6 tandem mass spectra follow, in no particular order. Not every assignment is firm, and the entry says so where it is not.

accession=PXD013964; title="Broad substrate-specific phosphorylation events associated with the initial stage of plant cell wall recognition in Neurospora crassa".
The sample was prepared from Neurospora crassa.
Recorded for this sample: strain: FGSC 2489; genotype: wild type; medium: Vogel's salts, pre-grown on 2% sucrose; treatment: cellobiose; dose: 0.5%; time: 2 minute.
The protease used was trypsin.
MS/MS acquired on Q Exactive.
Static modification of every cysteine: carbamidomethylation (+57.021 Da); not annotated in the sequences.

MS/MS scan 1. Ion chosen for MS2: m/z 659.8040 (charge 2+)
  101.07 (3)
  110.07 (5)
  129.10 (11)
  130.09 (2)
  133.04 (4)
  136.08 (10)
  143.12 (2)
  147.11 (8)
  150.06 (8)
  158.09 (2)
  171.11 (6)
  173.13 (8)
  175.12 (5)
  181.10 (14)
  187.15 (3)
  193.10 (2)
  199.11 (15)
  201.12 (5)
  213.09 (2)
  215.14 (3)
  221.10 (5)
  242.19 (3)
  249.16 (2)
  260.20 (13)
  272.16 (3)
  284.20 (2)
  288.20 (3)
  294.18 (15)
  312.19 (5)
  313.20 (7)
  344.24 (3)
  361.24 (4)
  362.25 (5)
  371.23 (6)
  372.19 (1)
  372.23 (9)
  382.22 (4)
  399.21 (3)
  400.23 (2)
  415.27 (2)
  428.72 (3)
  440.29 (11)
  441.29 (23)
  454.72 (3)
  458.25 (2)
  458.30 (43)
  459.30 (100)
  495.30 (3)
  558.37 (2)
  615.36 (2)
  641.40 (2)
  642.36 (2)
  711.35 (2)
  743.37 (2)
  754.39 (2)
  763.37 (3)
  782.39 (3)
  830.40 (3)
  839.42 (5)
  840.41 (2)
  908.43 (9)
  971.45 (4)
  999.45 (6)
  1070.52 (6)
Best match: GNARPTGGAGCVAM (strong)
Annotation:
  101.07 (3) ?
  110.07 (5) ?
  129.10 (11) ?
  130.09 (2) ?
  133.04 (4) imm. C(cam)
  136.08 (10) ?
  143.12 (2) ?
  147.11 (8) ?
  150.06 (8) y1
  158.09 (2) ?
  171.11 (6) ?
  173.13 (8) ?
  175.12 (5) ?
  181.10 (14) ?
  187.15 (3) ?
  193.10 (2) ?
  199.11 (15) ?
  201.12 (5) ?
  213.09 (2) ?
  215.14 (3) ?
  221.10 (5) y2
  242.19 (3) ?
  249.16 (2) ?
  260.20 (13) ?
  272.16 (3) ?
  284.20 (2) ?
  288.20 (3) ?
  294.18 (15) ?
  312.19 (5) ?
  313.20 (7) ?
  344.24 (3) ?
  361.24 (4) ?
  362.25 (5) ?
  371.23 (6) ?
  372.19 (1) ?
  372.23 (9) ?
  382.22 (4) ?
  399.21 (3) b4
  400.23 (2) ?
  415.27 (2) ?
  428.72 (3) ?
  440.29 (11) ?
  441.29 (23) ?
  454.72 (3) ?
  458.25 (2) ?
  458.30 (43) ?
  459.30 (100) ?
  495.30 (3) ?
  558.37 (2) ?
  615.36 (2) ?
  641.40 (2) ?
  642.36 (2) ?
  711.35 (2) b8
  743.37 (2) ?
  754.39 (2) ?
  763.37 (3) ?
  782.39 (3) b9
  830.40 (3) ?
  839.42 (5) b10
  840.41 (2) ?
  908.43 (9) ?
  971.45 (4) a11
  999.45 (6) b11
  1070.52 (6) ?

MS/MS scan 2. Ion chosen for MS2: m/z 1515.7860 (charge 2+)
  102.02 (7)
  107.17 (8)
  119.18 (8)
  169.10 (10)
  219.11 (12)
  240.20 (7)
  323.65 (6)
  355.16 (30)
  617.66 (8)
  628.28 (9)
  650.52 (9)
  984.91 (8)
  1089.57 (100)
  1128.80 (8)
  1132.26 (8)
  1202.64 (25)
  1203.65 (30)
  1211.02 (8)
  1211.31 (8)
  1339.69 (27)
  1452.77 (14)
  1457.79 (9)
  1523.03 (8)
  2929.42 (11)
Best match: AFLPAADCLLEMMILHLPSPVTAQAYR at M+2 (weak)
Annotation:
  102.02 (7) ?
  107.17 (8) ?
  119.18 (8) ?
  169.10 (10) internal-PA
  219.11 (12) b2
  240.20 (7) ?
  323.65 (6) ?
  355.16 (30) ?
  617.66 (8) ?
  628.28 (9) ?
  650.52 (9) ?
  984.91 (8) ?
  1089.57 (100) y10
  1128.80 (8) ?
  1132.26 (8) ?
  1202.64 (25) y11
  1203.65 (30) y11 13C
  1211.02 (8) ?
  1211.31 (8) ?
  1339.69 (27) y12
  1452.77 (14) y13
  1457.79 (9) ?
  1523.03 (8) ?
  2929.42 (11) ?

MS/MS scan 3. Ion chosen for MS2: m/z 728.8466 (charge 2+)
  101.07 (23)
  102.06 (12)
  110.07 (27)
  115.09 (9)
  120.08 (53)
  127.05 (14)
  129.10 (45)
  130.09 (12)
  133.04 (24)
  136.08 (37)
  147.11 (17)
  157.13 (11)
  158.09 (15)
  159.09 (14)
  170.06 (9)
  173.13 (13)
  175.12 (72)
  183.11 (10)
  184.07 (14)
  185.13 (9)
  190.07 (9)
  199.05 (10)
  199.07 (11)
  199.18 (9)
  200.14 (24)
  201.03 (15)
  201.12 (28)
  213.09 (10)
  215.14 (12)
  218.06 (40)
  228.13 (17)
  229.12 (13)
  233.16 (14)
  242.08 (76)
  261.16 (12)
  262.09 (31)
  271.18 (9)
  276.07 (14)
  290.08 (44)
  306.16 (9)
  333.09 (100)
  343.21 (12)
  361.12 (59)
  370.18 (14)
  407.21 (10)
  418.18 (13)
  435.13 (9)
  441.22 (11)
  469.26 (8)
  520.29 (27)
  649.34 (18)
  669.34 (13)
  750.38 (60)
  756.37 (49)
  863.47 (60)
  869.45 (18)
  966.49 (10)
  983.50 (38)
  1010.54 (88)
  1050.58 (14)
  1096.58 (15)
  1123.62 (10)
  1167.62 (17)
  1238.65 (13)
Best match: CEALNISGE(me)FFR (strong)
Annotation:
  101.07 (23) ?
  102.06 (12) imm. E
  110.07 (27) ?
  115.09 (9) ?
  120.08 (53) imm. F
  127.05 (14) ?
  129.10 (45) ?
  130.09 (12) ?
  133.04 (24) a1
  136.08 (37) ?
  147.11 (17) ?
  157.13 (11) ?
  158.09 (15) y1-NH3
  159.09 (14) ?
  170.06 (9) ?
  173.13 (13) ?
  175.12 (72) y1
  183.11 (10) ?
  184.07 (14) ?
  185.13 (9) ?
  190.07 (9) ?
  199.05 (10) ?
  199.07 (11) ?
  199.18 (9) ?
  200.14 (24) ?
  201.03 (15) ?
  201.12 (28) ?
  213.09 (10) ?
  215.14 (12) ?
  218.06 (40) ?
  228.13 (17) ?
  229.12 (13) ?
  233.16 (14) ?
  242.08 (76) ?
  261.16 (12) ?
  262.09 (31) a2
  271.18 (9) ?
  276.07 (14) ?
  290.08 (44) b2
  306.16 (9) ?
  333.09 (100) ?
  343.21 (12) ?
  361.12 (59) b3
  370.18 (14) y6-NH3++
  407.21 (10) ?
  418.18 (13) ?
  435.13 (9) ?
  441.22 (11) ?
  469.26 (8) y3
  520.29 (27) ?
  649.34 (18) ?
  669.34 (13) y5
  750.38 (60) ?
  756.37 (49) y6
  863.47 (60) ?
  869.45 (18) y7
  966.49 (10) ?
  983.50 (38) y8
  1010.54 (88) ?
  1050.58 (14) ?
  1096.58 (15) y9
  1123.62 (10) ?
  1167.62 (17) y10
  1238.65 (13) ?
Probably co-isolated: GCDIFITELTMR, 2+, precursor 728.35. Ions: b2 218.06, y2 306.16, b3 333.09, y3 407.21, y4 520.29, y5 649.34, y6 750.38, y7 863.47, y8 1010.54, y9 1123.62, y10 1238.65

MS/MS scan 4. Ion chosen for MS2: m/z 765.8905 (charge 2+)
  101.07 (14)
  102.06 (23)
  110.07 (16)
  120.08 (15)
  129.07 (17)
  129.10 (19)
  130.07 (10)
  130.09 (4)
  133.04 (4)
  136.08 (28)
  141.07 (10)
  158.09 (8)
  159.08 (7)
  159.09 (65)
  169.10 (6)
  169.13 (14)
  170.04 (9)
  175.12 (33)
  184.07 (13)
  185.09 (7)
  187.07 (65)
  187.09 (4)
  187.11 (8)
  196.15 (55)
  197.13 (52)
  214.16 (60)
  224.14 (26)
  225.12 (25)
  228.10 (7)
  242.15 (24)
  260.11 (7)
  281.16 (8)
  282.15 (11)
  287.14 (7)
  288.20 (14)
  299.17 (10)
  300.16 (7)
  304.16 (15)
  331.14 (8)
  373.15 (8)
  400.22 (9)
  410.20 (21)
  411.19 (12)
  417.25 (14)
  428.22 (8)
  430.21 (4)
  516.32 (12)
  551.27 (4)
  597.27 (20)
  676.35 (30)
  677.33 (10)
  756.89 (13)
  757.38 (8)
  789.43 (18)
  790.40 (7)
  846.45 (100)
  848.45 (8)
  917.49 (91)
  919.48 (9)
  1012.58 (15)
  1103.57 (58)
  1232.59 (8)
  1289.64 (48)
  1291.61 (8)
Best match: no confident match

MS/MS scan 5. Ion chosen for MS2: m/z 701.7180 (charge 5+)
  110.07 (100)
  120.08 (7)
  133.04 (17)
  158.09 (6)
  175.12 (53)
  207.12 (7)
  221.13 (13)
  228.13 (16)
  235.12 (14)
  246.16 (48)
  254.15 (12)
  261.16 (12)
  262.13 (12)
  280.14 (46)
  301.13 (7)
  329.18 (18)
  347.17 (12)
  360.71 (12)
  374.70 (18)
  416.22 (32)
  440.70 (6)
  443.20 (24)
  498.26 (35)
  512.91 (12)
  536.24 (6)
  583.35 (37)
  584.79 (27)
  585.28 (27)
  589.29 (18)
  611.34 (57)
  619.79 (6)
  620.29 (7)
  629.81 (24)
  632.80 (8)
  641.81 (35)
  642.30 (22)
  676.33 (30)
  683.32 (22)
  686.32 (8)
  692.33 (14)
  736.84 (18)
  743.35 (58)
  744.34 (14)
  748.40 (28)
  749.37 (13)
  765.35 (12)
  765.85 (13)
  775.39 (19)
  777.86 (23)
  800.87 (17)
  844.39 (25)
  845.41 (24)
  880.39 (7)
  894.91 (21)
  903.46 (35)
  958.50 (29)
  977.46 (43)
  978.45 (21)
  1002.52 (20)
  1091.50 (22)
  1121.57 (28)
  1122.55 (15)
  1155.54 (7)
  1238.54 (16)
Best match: RGFHIHTFGDNTNGCTSAGPHFNPHGTTHGDR at M+2 (strong)
Annotation:
  110.07 (100) imm. H
  120.08 (7) imm. F
  133.04 (17) imm. C(cam)
  158.09 (6) y1-NH3
  175.12 (53) y1
  207.12 (7) internal-PH-CO
  221.13 (13) ?
  228.13 (16) ?
  235.12 (14) internal-PH
  246.16 (48) ?
  254.15 (12) ?
  261.16 (12) ?
  262.13 (12) ?
  280.14 (46) ?
  301.13 (7) ?
  329.18 (18) ?
  347.17 (12) y3
  360.71 (12) ?
  374.70 (18) b6++
  416.22 (32) b7-H2O++
  440.70 (6) y8++
  443.20 (24) internal-HTFG
  498.26 (35) b4
  512.91 (12) ?
  536.24 (6) ?
  583.35 (37) a5
  584.79 (27) b10++
  585.28 (27) y5
  589.29 (18) ?
  611.34 (57) b5
  619.79 (6) y11++
  620.29 (7) y11++ 13C
  629.81 (24) ?
  632.80 (8) b11-H2O++
  641.81 (35) b11++
  642.30 (22) ?
  676.33 (30) ?
  683.32 (22) b12-H2O++
  686.32 (8) y6
  692.33 (14) b12++
  736.84 (18) y13++
  743.35 (58) y7
  744.34 (14) ?
  748.40 (28) b6
  749.37 (13) ?
  765.35 (12) y14++
  765.85 (13) y14++ 13C
  775.39 (19) ?
  777.86 (23) b14++
  800.87 (17) y15++
  844.39 (25) y16++
  845.41 (24) ?
  880.39 (7) y8
  894.91 (21) y17++
  903.46 (35) ?
  958.50 (29) ?
  977.46 (43) y9
  978.45 (21) b18-H2O++
  1002.52 (20) ?
  1091.50 (22) y10
  1121.57 (28) ?
  1122.55 (15) ?
  1155.54 (7) ?
  1238.54 (16) ?

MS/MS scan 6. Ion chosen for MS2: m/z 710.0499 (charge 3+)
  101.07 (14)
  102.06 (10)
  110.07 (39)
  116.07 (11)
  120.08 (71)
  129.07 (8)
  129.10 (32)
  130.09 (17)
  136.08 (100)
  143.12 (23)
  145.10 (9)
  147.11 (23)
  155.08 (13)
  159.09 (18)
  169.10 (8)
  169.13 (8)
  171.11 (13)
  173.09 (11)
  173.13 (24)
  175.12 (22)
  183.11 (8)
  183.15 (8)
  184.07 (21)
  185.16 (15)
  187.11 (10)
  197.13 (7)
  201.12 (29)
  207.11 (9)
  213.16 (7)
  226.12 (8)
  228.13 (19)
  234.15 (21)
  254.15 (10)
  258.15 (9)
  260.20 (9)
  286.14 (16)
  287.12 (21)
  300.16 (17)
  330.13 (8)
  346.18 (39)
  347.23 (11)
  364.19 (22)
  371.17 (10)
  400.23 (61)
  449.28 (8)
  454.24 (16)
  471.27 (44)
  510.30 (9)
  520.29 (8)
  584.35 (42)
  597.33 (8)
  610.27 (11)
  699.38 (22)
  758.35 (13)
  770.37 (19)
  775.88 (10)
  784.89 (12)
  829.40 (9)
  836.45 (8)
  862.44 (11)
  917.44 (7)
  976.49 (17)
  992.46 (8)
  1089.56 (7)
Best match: no reliable match